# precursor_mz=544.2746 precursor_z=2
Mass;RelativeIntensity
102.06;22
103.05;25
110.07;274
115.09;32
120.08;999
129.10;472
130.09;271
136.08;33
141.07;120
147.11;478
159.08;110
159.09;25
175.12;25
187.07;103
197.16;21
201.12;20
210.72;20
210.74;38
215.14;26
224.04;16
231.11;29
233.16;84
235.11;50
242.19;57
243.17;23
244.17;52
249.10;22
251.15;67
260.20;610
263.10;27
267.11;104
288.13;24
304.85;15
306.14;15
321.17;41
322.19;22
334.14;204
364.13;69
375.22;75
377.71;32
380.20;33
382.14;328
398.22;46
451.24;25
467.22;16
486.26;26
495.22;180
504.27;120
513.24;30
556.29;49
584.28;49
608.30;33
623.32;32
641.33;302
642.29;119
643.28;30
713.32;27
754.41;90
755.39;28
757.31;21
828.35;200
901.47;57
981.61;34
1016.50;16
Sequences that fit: {"ADFLHEDLK": "confident"}
Explained intensity: 85%
Cleavages seen: 8 of 8
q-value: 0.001
Source protein: Small ribosomal subunit protein uS3 (rpsC, P21465)
Position in protein: 29-37
Observed mass: 1086.535 Da
Assigned peaks: 102.06 is E immonium, 110.07 is H immonium, 120.08 is F immonium, 129.10 is y1-H2O, 130.09 is y1-NH3, 147.11 is y1, 159.08 is a2, 187.07 is b2, 235.11 is int. DF-CO, 242.19 is y2-H2O, 243.17 is y2-NH3, 249.10 is int. HE-H2O, 251.15 is int. LH, 260.20 is y2, 263.10 is int. DF, 267.11 is int. HE, 306.14 is a3, 321.17 is y5++, 334.14 is b3, 364.13 is int. HED-H2O, 375.22 is y3, 377.71 is y6++, 380.20 is int. LHE, 382.14 is int. HED, 398.22 is int. FLH, 451.24 is y7++, 486.26 is y4-H2O, 495.22 is int. LHED, 504.27 is y4, 556.29 is a5, 584.28 is b5, 623.32 is y5-H2O, 641.33 is y5, 713.32 is b6, 754.41 is y6, 828.35 is b7, 1016.50 is y8

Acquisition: Sample: Bacillus subtilis subsp. subtilis str. 168. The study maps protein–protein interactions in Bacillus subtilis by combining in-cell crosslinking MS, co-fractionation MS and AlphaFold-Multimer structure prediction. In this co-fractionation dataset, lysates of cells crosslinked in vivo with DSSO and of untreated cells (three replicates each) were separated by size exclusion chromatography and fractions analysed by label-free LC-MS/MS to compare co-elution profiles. The sample: strain: 168. Digested with trypsin. The experiment used Q Exactive as its mass spectrometer.